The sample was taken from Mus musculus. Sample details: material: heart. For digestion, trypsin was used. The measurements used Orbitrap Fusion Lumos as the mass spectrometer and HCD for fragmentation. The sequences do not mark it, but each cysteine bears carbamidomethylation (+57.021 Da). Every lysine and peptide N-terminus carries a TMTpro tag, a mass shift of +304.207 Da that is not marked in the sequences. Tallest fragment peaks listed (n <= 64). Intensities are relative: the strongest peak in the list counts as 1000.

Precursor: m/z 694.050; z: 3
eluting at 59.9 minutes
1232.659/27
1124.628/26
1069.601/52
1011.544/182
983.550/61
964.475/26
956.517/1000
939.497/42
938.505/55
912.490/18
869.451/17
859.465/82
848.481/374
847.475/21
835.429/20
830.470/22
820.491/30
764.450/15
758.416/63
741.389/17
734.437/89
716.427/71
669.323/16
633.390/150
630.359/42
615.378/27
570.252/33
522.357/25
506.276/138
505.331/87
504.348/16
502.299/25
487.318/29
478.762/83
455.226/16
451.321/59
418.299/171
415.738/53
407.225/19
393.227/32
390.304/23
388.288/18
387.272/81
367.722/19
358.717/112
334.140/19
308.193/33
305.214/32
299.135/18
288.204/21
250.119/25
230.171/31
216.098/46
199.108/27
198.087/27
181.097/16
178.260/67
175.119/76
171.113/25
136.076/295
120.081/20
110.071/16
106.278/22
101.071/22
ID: ISQTNYIPTQQDVLR, probability 99%
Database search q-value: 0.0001; Source protein: Guanine nucleotide-binding protein G(i) subunit alpha-3 (Gnai3, Q9DC51)
Identified fragments: 175.12 = y1, 288.20 = y2, 387.27 = y3, 502.30 = y4, 630.36 = y5, 758.42 = y6, 859.47 = y7, 956.52 = y8, 478.76 = y8^2+, 1069.60 = y9, 1232.66 = y10, 418.30 = b1, 505.33 = b2, 633.39 = b3, 734.44 = b4, 848.48 = b5, 1011.54 = b6, 1124.63 = b7, 741.39 = y6-NH3, 938.51 = y8-H2O, 939.50 = y8-NH3, 487.32 = b2-H2O, 615.38 = b3-H2O, 716.43 = b4-H2O, 830.47 = b5-H2O, 390.30 = a1, 820.49 = a5, 983.55 = a6, 171.11 = int PT-CO, 181.10 = int PT-H2O, 198.09 = int SQ-H2O, 199.11 = int PT, 216.10 = int SQ, 455.23 = int PTQQ, 570.25 = int PTQQD, 669.32 = int PTQQDV, 101.07 = imm Q, 136.08 = imm Y, 305.21 = intact tag